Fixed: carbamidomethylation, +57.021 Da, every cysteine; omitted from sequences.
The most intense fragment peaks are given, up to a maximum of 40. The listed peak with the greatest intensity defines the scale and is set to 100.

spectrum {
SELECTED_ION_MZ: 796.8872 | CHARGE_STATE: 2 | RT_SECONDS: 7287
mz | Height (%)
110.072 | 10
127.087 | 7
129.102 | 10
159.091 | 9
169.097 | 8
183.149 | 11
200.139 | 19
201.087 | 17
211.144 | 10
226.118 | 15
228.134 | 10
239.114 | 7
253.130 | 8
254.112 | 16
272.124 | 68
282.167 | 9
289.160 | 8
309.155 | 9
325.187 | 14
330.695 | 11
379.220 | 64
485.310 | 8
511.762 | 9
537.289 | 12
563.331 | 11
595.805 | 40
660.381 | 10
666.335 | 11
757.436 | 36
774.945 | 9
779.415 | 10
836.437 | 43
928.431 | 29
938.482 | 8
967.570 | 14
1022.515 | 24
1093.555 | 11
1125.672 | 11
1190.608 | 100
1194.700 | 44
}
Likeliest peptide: EAAMPAWGLEQRPH
Probability correct: 99%
Modifications: none | Molecular formula: C70H105N21O20S | Theoretical neutral mass: 1591.7565 Da | Mass error: +2.1 ppm | Explained intensity: 51% | Protein: Protein CUSTOS (CUSTOS, Q96C57) | Species: Homo sapiens | Observed mass: 1591.760 Da
Annotation:
y10: 1190.608
b3: 272.124
y7: 836.437
y10++: 595.805
y8: 1022.515
b2: 201.087
b3-H2O: 254.112
y4: 537.289
y5: 666.335
y9: 1093.555
y6: 779.415
Imm-H: 110.072
y8++: 511.762
Imm-W: 159.091
PA internal: 169.097
y2: 253.130

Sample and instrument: The origin of the sample is Homo sapiens. Sample details: strain: LoVo. The spectra were recorded with HCD fragmentation.